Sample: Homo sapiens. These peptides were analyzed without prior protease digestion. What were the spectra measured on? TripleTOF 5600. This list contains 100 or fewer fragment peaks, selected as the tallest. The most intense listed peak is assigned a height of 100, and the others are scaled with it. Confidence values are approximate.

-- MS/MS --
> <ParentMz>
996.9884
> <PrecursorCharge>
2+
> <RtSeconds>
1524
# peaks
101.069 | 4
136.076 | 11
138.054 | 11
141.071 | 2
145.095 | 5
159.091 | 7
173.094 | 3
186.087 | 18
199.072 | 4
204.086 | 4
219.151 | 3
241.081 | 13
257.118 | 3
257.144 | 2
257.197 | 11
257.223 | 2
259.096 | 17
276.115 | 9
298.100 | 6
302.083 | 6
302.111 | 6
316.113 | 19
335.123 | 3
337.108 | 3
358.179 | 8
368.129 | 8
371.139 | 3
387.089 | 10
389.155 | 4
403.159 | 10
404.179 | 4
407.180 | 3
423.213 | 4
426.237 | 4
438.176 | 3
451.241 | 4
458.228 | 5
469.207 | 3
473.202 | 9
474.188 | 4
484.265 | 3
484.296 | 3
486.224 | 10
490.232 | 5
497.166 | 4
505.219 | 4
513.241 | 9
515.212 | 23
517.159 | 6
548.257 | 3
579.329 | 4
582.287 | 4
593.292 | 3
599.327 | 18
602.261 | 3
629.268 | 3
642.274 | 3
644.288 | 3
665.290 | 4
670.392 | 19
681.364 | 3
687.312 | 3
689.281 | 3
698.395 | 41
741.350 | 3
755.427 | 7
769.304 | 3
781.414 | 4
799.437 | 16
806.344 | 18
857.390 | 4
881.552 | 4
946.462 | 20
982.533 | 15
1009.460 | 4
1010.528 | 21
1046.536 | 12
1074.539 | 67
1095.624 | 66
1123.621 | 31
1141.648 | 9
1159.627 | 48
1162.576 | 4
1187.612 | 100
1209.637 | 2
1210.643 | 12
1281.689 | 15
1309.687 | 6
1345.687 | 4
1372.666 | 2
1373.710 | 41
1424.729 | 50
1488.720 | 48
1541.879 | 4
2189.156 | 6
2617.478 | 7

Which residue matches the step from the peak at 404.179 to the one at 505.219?
That is a gap of 101.040, so it matches threonine (T) (residue mass 101.048).

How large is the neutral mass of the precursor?
Using (m/z − 1.00728) × 2, the mass is 1991.962 Da.

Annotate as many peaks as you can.
- 101.069: imm. Q
- 145.095: TA-CO internal
- 159.091: imm. W
- 173.094: TA internal
- 186.087: GQ internal
- 259.096: y2-NH3
- 276.115: y2
- 302.111: WD internal
- 316.113: y3-NH3
- 358.179: TAGQ internal
- 403.159: WDT internal
- 404.179: y4
- 469.207: b4-NH3
- 484.296: DRLV internal
- 486.224: b4
- 490.232: TM[+15.9949]QI internal
- 505.219: y5
- 582.287: b5-NH3
- 599.327: b5
- 602.261: y6-H2O
- 670.392: a6
- 681.364: b6-NH3
- 698.395: b6
- 781.414: b7-H2O
- 799.437: b7
- 806.344: y7
- 946.462: b8
- 1010.528: b9-CH4SO
- 1046.536: a9
- 1074.539: b9
- 1123.621: b10-CH4SO
- 1159.627: a10
- 1187.612: b10
- 1309.687: b11-CH4SO
- 1345.687: a11
- 1373.710: b11
- 1424.729: b12-CH4SO
- 1488.720: b12

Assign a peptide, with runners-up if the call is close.
VDDRLVTM[+15.9949]QIWDTAGQE, secure, 99%

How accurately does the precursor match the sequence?
Taking 996.9702 as the calculated m/z, the error equals +18.3 ppm.

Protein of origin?
Ras-related protein Rab-7a (RAB7A, P51149), residues 52 to 68.